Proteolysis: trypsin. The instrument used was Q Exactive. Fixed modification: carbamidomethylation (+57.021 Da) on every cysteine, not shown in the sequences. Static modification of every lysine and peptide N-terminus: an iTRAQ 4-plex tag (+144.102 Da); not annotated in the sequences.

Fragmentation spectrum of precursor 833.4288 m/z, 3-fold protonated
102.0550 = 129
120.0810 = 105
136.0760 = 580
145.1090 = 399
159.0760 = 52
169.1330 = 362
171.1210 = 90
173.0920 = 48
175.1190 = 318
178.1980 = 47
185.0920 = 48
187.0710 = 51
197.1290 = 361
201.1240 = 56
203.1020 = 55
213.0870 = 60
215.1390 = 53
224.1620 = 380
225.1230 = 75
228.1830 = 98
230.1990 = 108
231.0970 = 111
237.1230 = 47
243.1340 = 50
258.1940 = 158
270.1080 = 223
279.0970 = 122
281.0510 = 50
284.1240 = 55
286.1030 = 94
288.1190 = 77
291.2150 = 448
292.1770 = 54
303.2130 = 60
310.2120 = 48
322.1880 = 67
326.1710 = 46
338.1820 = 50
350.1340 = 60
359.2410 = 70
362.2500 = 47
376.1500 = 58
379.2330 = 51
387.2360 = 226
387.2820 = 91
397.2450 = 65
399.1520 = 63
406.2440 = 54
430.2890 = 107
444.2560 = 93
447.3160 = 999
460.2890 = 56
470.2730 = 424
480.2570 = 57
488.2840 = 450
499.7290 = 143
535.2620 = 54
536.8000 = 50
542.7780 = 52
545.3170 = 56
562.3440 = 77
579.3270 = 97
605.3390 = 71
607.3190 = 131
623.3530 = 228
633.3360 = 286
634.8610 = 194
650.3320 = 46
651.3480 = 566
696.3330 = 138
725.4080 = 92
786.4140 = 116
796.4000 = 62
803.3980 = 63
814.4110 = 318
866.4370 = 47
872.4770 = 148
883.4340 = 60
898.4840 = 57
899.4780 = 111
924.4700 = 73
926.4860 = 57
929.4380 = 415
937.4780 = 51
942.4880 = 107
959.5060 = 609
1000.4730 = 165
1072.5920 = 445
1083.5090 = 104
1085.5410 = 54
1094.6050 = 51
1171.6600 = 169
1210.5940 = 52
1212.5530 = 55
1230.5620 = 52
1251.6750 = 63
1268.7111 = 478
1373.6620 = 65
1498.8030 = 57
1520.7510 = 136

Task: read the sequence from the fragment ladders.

Given a precursor m/z of 833.4288 and a charge of 3+, the neutral mass equals 2497.265 Da.

For the y series, read from the C-terminus and start from water plus a proton (19.018):
y1 175.1190: +156.1012 = R
y2 447.3160: +272.1970 = K(+144.10)
y3 562.3440: +115.0280 = D
y4 725.4080: +163.0640 = Y
y5 872.4770: +147.0690 = F
y6 959.5060: +87.0290 = S
y7 1072.5920: +113.0860 = L/I
y8 1171.6600: +99.0680 = V
y9 1268.7111: +97.0511 = P
y11 1498.8030: +230.0919 = perhaps E + T, or M + V (order unknown)
Interval from the last y ion to the full peptide (MH+): 999.47 = a stretch of undetermined residues

b series, N-terminal end first, starting from the mass of a proton (1.007):
b1 258.1940: +257.1867 = L/I with the terminal +144.10
b2 387.2360: +129.0420 = E
b3 488.2840: +101.0480 = T
b4 651.3480: +163.0640 = Y
b5 814.4110: +163.0630 = Y
b6 929.4380: +115.0270 = maybe D
b7 1000.4730: +71.0350 = A
b9 1230.5620: +230.0890 = perhaps E + T, or M + V (order unknown)

From these steps alone: LETYY[115.0270 Da]A[230.0890 Da]PVLSFYDKR. L stands for leucine or isoleucine, which have the same mass.

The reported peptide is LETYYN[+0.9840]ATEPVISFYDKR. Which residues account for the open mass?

N[+0.9840] accounts for the 115.0270 gap (calc. 115.027).
TE accounts for the 230.0890 gap (calc. 230.090).
Total: 2497.262 Da calculated, 2497.265 Da from the precursor.

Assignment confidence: 99%
Matched peaks:
m/z 102.0550: Imm-E
m/z 120.0810: Imm-F
m/z 136.0760: Imm-Y
m/z 145.1090: tag ion
m/z 159.0760: internal N[+0.9840]A-CO
m/z 169.1330: internal PV-CO
m/z 173.0920: internal AT
m/z 175.1190: y1
m/z 187.0710: internal N[+0.9840]A
m/z 197.1290: internal PV
m/z 201.1240: internal IS
m/z 203.1020: internal ET-CO
m/z 213.0870: internal ET-H2O
m/z 224.1620: y2²⁺
m/z 230.1990: a1
m/z 231.0970: internal ET
m/z 258.1940: b1
m/z 270.1080: internal N[+0.9840]AT-H2O
m/z 279.0970: internal YN[+0.9840]
m/z 288.1190: internal N[+0.9840]AT
m/z 310.2120: internal PVI
m/z 326.1710: internal EPV
m/z 350.1340: internal YN[+0.9840]A
m/z 359.2410: a2
m/z 387.2360: b2
m/z 397.2450: internal PVIS
m/z 430.2890: y2-NH3
m/z 447.3160: y2
m/z 460.2890: a3
m/z 470.2730: b3-H2O
m/z 480.2570: y6²⁺
m/z 488.2840: b3
m/z 536.8000: y7²⁺
m/z 545.3170: y3-NH3
m/z 562.3440: y3
m/z 623.3530: a4
m/z 633.3360: b4-H2O
m/z 634.8610: y9²⁺
m/z 651.3480: b4
m/z 725.4080: y4
m/z 786.4140: a5
m/z 796.4000: b5-H2O
m/z 814.4110: b5
m/z 872.4770: y5
m/z 924.4700: y14²⁺
m/z 929.4380: b6
m/z 942.4880: y6-NH3
m/z 959.5060: y6
m/z 1000.4730: b7
m/z 1072.5920: y7
m/z 1083.5090: b8-H2O
m/z 1171.6600: y8
m/z 1212.5530: b9-H2O
m/z 1230.5620: b9
m/z 1251.6750: y9-NH3
m/z 1268.7111: y9
m/z 1498.8030: y11